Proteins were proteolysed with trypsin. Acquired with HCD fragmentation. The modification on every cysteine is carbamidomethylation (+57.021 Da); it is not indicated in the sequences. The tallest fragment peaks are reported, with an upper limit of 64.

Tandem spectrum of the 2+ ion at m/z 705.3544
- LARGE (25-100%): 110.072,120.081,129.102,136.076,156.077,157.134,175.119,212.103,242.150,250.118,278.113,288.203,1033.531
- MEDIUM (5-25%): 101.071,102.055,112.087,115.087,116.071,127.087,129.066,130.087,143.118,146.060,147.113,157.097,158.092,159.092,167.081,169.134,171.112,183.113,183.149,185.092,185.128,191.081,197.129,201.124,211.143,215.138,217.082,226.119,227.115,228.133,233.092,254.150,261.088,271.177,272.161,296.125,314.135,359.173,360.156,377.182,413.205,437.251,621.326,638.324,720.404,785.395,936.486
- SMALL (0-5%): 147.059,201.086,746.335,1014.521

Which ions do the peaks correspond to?
imm(E) at 102.055, imm(R-NH3) at 112.087, imm(F) at 120.081, imm(Y) at 136.076, int(VA-CO) at 143.118, int(PS-CO) at 157.097, y1-NH3 at 158.092, int(PS-H2O) at 167.081, int(VP-CO) at 169.134, int(VA) at 171.112, y1 at 175.119, int(PS) at 185.092, int(VP) at 197.129, int(SE) at 217.082, a2 at 250.118, b2-NH3 at 261.088, y2-NH3 at 271.177, b2 at 278.113, y2 at 288.203, int(PSE-H2O) at 296.125, int(PSE) at 314.135, b3-H2O at 359.173, b3-NH3 at 360.156, b3 at 377.182, int(VPSE) at 413.205, y6 at 720.404, y8 at 936.486, y9 at 1033.531

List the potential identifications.
1. NYVPSEVAFDIR, high, 99%